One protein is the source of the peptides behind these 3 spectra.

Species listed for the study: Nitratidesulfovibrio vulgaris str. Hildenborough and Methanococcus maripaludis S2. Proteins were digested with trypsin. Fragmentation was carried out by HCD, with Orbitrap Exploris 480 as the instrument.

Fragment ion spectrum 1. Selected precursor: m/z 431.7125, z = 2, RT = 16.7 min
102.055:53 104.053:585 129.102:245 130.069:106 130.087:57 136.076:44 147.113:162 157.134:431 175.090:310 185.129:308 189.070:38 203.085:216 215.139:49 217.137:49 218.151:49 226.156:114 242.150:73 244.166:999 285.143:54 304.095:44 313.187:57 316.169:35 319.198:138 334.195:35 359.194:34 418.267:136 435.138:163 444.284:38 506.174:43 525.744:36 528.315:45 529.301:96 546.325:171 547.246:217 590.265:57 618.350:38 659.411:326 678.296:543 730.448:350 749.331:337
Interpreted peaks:
m/z 147.113: y1
m/z 244.166: y2
m/z 359.194: y3
m/z 678.296: y6
m/z 749.331: y7
m/z 185.129: b2
m/z 316.169: b3
m/z 129.102: y1-H2O
m/z 130.087: y1-NH3
m/z 226.156: y2-H2O
m/z 157.134: a2
m/z 175.090: int. AM-CO
m/z 189.070: int. MG
m/z 203.085: int. AM
m/z 304.095: int. GMD
m/z 435.138: int. MGMD
m/z 104.053: imm M
Putative IDs:
- LAMGMDPK 99%

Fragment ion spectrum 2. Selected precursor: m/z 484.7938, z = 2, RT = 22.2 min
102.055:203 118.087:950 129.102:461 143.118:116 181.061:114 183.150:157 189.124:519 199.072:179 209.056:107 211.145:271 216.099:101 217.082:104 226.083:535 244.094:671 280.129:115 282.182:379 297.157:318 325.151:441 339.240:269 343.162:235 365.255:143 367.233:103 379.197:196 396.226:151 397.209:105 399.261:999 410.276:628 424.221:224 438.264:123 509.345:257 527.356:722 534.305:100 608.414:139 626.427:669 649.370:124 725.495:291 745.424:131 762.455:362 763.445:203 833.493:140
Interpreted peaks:
m/z 118.087: y1
m/z 189.124: y2
m/z 399.261: y4
m/z 527.356: y5
m/z 626.427: y6
m/z 725.495: y7
m/z 244.094: b2
m/z 343.162: b3
m/z 226.083: b2-H2O
m/z 325.151: b3-H2O
m/z 424.221: b4-H2O
m/z 649.370: b6-H2O
m/z 762.455: b7-H2O
m/z 833.493: b8-H2O
m/z 102.055: a1
m/z 216.099: a2
m/z 183.150: int. PL-CO
m/z 211.145: int. PL
m/z 282.182: int. PLA
m/z 339.240: int. KPL
m/z 410.276: int. KPLA
Putative IDs:
- ENVVKPLAV 99%

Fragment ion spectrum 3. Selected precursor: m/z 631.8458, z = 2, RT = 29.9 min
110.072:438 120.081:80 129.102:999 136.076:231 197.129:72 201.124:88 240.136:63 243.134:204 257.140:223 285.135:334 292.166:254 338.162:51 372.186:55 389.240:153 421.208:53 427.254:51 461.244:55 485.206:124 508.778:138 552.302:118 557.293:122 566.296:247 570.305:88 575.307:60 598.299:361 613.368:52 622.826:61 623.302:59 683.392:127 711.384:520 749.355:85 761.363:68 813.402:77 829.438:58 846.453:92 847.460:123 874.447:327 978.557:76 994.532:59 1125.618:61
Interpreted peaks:
m/z 389.240: y3
m/z 552.302: y4
m/z 978.557: y8
m/z 1125.618: y9
m/z 285.135: b2
m/z 598.299: b5
m/z 711.384: b6
m/z 874.447: b7
m/z 566.296: b9^2+
m/z 243.134: y2-H2O
m/z 338.162: b3-H2O
m/z 557.293: b9-H2O^2+
m/z 257.140: a2
m/z 570.305: a5
m/z 683.392: a6
m/z 846.453: a7
m/z 292.166: int. YK
m/z 421.208: int. YKE
m/z 427.254: int. AELI
m/z 461.244: int. FAEL
m/z 110.072: imm H
m/z 120.081: imm F
m/z 136.076: imm Y
Putative IDs:
- HFAELIYKEI 99%

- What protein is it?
  H(2)/formate:CoB-CoM heterodisulfide,ferredoxin reductase subunit B2 (hdrB2, Q6LYD8, Methanococcus maripaludis).

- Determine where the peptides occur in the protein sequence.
  HFAELIYKEI (121-130), ENVVKPLAV (137-145), LAMGMDPK (266-273).

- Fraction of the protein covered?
  Of 293 residues, they cover 27 (9%).